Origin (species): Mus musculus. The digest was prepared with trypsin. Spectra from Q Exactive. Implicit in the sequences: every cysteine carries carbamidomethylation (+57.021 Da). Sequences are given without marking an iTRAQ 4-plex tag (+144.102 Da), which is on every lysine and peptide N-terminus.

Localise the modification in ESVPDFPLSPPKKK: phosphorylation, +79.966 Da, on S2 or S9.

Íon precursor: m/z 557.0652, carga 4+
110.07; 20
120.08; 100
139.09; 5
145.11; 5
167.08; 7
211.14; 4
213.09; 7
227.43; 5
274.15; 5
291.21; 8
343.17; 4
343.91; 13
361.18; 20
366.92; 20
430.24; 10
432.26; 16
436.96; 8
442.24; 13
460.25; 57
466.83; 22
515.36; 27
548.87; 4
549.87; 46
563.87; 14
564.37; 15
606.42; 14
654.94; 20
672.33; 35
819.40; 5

A fit to b2 at 361.18, b3 at 460.25 and b5 at 672.33 is obtained with S9 and not with S2. The site is S9: ESVPDFPLS(+79.97)PPKKK.

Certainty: 0.99
Assignments:
immonium F 120.08
b3 460.25
y6-H3PO4²⁺ 549.87
b5 672.33
y5²⁺ 515.36
y4²⁺ 466.83
y8-H3PO4²⁺ 654.94
b2 361.18
a3 432.26
y7-H3PO4²⁺ 606.42
b3-H2O 442.24
y5³⁺ 343.91
y1 291.21
internal PD 213.09
b1 274.15
intact tag 145.11
b6 819.40
internal PL 211.14
b2-H2O 343.17